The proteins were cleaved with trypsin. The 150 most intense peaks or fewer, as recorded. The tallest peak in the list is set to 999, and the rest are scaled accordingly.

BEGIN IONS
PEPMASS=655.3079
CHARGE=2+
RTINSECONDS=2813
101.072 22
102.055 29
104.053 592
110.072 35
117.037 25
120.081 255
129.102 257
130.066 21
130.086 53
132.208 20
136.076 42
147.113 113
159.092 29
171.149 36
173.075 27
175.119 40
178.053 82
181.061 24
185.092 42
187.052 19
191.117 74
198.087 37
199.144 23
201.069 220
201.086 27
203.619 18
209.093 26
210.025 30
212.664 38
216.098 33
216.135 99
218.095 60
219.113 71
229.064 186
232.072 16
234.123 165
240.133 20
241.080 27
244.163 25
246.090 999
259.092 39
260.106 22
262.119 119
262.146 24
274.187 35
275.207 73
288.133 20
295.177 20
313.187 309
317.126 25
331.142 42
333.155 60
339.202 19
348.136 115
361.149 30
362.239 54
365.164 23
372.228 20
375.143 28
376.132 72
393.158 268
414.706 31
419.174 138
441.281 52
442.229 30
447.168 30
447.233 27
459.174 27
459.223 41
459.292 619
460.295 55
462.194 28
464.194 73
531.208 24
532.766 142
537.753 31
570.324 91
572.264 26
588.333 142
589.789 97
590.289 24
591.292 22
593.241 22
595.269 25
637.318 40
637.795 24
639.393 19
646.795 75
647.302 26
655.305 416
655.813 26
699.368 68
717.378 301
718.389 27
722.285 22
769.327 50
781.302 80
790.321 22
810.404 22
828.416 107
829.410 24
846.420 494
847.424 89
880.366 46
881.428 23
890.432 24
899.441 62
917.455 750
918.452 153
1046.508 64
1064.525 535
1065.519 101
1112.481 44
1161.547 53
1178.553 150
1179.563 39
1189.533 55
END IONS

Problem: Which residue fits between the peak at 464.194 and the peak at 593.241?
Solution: A residue mass of 129.043, that of glutamate (E), matches the observed gap of 129.047.

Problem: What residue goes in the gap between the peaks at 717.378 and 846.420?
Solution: Gap 129.042: glutamate (E), residue mass 129.043.

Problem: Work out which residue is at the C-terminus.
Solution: Lysine, written K.

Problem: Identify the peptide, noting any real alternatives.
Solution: MNFAEEEPSKK, secure

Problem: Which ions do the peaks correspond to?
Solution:
mz,ion
102.055,imm. E
104.053,imm. M
120.081,imm. F
129.102,y1-H2O+
130.086,y1-NH3+
147.113,y1+
185.092,int(PS)
191.117,int(FA-CO)
201.086,int(AE)
216.135,int(SK)
218.095,a2+
219.113,int(FA)
229.064,b2-NH3+
234.123,int(NF-CO)
241.080,int(EE-H2O)
246.090,b2+
259.092,int(EE)
262.119,int(NF)
275.207,y2+
295.177,int(PSK-H2O)
313.187,int(PSK)
333.155,int(NFA)
362.239,y3+
365.164,a3+
376.132,b3-NH3+
393.158,b3+
414.706,y7-H2O++
441.281,y4-H2O+
442.229,int(EPSK)
447.168,b4-NH3+
459.174,int(AEEE)
459.292,y4+
460.295,y4+ M+1
462.194,int(NFAE)
464.194,b4+
532.766,y9++
570.324,y5-H2O+
588.333,y5+
589.789,y10++
590.289,y10++ M+1
593.241,b5+
646.795,p-NH3++
647.302,p-NH3++ M+1
655.305,p++
699.368,y6-H2O+
717.378,y6+
722.285,b6+
828.416,y7-H2O+
846.420,y7+
847.424,y7+ M+1
899.441,y8-H2O+
917.455,y8+
918.452,y8+ M+1
1046.508,y9-H2O+
1064.525,y9+
1065.519,y9+ M+1
1161.547,y10-NH3+

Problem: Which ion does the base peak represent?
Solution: The peak at m/z 246.090 is the ion b2+, which here means the first 2 residues (MN), charge 1+.

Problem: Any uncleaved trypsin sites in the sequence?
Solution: 1 found, after K10.